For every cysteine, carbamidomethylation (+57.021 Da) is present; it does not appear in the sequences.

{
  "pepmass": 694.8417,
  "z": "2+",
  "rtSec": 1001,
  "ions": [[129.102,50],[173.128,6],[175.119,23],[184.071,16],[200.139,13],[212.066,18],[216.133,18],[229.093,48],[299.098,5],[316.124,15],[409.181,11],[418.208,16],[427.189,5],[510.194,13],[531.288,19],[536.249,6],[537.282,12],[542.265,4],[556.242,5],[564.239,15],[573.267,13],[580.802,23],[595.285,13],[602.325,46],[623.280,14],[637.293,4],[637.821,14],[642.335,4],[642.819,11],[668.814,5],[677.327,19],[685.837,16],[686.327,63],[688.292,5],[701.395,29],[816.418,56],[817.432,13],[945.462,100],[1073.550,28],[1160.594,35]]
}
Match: NNSKEDVALNER
Probability correct: 99%
Mods: none; Calculated mass: 1387.6692 Da; Precursor mass error: -0.2 ppm; Explained intensity: 74%; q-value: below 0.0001; From protein: Protein lingerer (100118888, A0A7M7TD13); Precursor neutral mass: 1387.669 Da
Labelled peaks: 175.119 -> y1, 212.066 -> b2-NH3, 216.133 -> internal SK, 229.093 -> b2, 299.098 -> b3-NH3, 316.124 -> b3, 418.208 -> y3, 427.189 -> b4-NH3, 531.288 -> y4, 537.282 -> y9++, 556.242 -> b5-NH3, 573.267 -> b5, 580.802 -> y10++, 602.325 -> y5, 637.821 -> y11++, 685.837 -> p-H2O++, 686.327 -> p-NH3++, 688.292 -> b6, 701.395 -> y6, 816.418 -> y7, 945.462 -> y8, 1073.550 -> y9, 1160.594 -> y10

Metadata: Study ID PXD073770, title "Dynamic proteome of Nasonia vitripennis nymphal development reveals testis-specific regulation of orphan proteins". The origin of the sample is Nasonia vitripennis. The proteins underwent trypsin digestion. These spectra were measured on Q Exactive HF.